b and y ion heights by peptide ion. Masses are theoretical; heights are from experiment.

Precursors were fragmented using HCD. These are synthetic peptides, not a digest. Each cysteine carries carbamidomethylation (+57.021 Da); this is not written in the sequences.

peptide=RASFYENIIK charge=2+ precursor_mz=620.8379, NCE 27
147.11|489(y1)  228.15|5(b2)  260.20|513(y2)  313.16|8(b5++)  373.28|48(y3)  377.68|93(b6++)  434.70|266(b7++)  462.25|43(b4)
487.32|113(y4)  491.24|185(b8++)  547.79|35(b9++)  616.37|21(y5)  625.31|121(b5)  754.35|298(b6)  779.43|8(y6)  868.39|908(b7)
981.48|999(b8)  1013.53|19(y8)  1084.57|35(y9)  1094.56|586(b9)

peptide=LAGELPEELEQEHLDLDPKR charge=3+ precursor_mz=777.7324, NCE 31
175.12|196(y1)  185.13|310(b2)  242.15|160(b3)  371.19|527(b4)  400.27|999(y3)  484.28|85(b5)  497.28|23(y8++)  515.29|61(y4)
561.80|7(y9++)  625.83|16(y10++)  628.38|110(y5)  690.35|36(y11++)  738.35|7(b13++)  743.40|110(y6)  746.89|70(y12++)  811.41|82(y13++)
839.41|9(b8)  856.49|71(y7)  875.93|73(y14++)  924.46|984(y15++)  981.00|151(y16++)  993.55|98(y8)  1045.52|19(y17++)  1074.03|138(y18++)
1109.55|56(y19++)  1122.59|50(y9)  1250.65|52(y10)  1379.69|44(y11)  1492.78|24(y12)  1621.82|9(y13)

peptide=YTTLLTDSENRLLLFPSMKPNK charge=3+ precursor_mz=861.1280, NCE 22
147.11|321(y1)  401.22|331(y7++)  474.75|315(y8++)  479.25|200(b4)  592.33|371(b5)  647.82|219(b11++)  704.36|276(b12++)  704.38|276(y6)
760.90|356(b13++)  801.43|999(y7)  808.41|337(b7)  817.44|718(b14++)  945.00|519(y16++)  948.50|620(y8)  995.52|944(y17++)  1052.07|932(y18++)
1061.58|338(y9)  1159.13|365(y20++)

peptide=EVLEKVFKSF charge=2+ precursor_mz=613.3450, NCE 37
166.09|948(y1)  229.12|999(b2)  253.12|625(y2)  342.20|181(b3)  378.23|79(y6++)  381.21|597(y3)  442.75|34(y7++)  499.29|91(y8++)
528.28|413(y4)  530.81|26(b9++)  548.82|44(y9++)  599.34|98(b5)  627.35|222(y5)  698.41|200(b6)  755.45|324(y6)  845.48|57(b7)
884.49|198(y7)  997.57|161(y8)  1096.64|19(y9)

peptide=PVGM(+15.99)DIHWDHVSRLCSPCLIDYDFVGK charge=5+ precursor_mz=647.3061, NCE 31
147.11|76(y1)  197.13|183(b2)  204.13|208(y2)  254.15|26(b3)  303.20|153(y3)  364.68|15(y6++)  401.19|14(b4)  450.27|169(y4)
478.74|13(y8++)  516.21|100(b5)  534.23|50(b9++)  565.30|241(y5)  602.76|103(b10++)  607.28|98(b15+++)  614.97|14(y15+++)  615.30|16(y10++)
629.30|66(b6)  636.29|341(b16+++)  652.30|21(b11++)  668.65|54(b17+++)  707.34|45(y12++)  721.99|491(b18+++)  728.36|326(y6)  759.68|33(b19+++)
766.36|67(b7)  830.41|25(b14++)  843.39|999(y7)  910.42|44(b15++)  953.94|64(b16++)  956.47|281(y8)  1082.48|133(b18++)

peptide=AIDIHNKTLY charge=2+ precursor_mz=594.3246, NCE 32
182.08|461(y1)  185.13|501(b2)  295.17|320(y2)  300.16|999(b3)  388.21|332(y6++)  396.21|27(y3)  396.72|25(b7++)  413.24|72(b4)
444.75|245(y7++)  447.25|343(b8++)  502.26|310(y8++)  503.79|203(b9++)  524.31|133(y4)  550.30|252(b5)  558.81|91(y9++)  638.35|277(y5)
664.34|180(b6)  775.41|579(y6)  792.44|228(b7)  888.49|88(y7)  893.48|241(b8)  1003.52|317(y8)  1006.57|61(b9)

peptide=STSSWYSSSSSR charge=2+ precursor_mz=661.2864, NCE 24
175.12|70(y1)  189.09|231(b2)  436.22|64(y4)  480.21|88(y8++)  523.25|176(y5)  549.23|97(b5)  567.25|198(y10++)  610.28|772(y6)
773.34|999(y7)  959.42|298(y8)  1046.45|165(y9)  1133.49|236(y10)

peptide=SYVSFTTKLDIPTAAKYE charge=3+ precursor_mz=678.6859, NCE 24
148.06|13(y1)  251.10|365(b2)  311.12|29(y2)  341.67|2(y6++)  350.17|108(b3)  390.20|999(y7++)  437.20|37(b4)  439.22|46(y3)
446.74|42(y8++)  457.73|10(b8++)  504.26|3(y9++)  510.26|54(y4)  571.79|101(b10++)  581.29|89(y5)  584.27|10(b5)  624.85|13(y11++)
628.33|19(b11++)  675.37|29(y12++)  676.86|9(b12++)  682.34|122(y6)  685.32|12(b6)  725.89|90(y13++)  727.38|6(b13++)  762.90|2(b14++)
779.39|533(y7)  786.37|7(b7)  799.43|94(y14++)  842.94|347(y15++)  892.48|323(y8)  914.46|17(b8)  944.00|5(b17++)  974.01|4(y17++)
1007.50|14(y9)  1027.55|22(b9)  1120.59|13(y10)  1142.57|314(b10)  1248.68|3(y11)  1255.66|223(b11)

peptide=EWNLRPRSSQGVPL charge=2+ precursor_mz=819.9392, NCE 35
229.15|999(y2)  316.13|61(b2)  430.17|52(b3)  476.76|34(b7++)  563.79|42(b9++)  656.33|276(b11++)  699.36|173(b5)  705.87|133(b12++)
754.39|89(b13++)  755.42|249(y13++)  940.52|186(y9)

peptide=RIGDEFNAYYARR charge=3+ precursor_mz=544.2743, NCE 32
166.11|17(y2++)  175.12|735(y1)  201.63|22(y3++)  270.19|43(b2)  283.16|113(y4++)  286.15|26(b5++)  327.21|25(b3)  331.22|34(y2)
359.68|25(b6++)  364.70|181(y5++)  400.21|182(y6++)  402.26|165(y3)  416.70|116(b7++)  442.24|746(b4)  452.22|145(b8++)  457.24|108(y7++)
530.77|621(y8++)  533.75|18(b9++)  565.32|364(y4)  571.28|999(b5)  595.29|977(y9++)  652.80|29(y10++)  681.32|377(y11++)  718.35|425(b6)
728.38|164(y5)  728.85|334(b12++)  737.86|935(y12++)  799.42|76(y6)  832.39|368(b7)  903.43|329(b8)  913.46|25(y7)  1066.50|91(b9)
1229.56|15(b10)  1300.60|30(b11)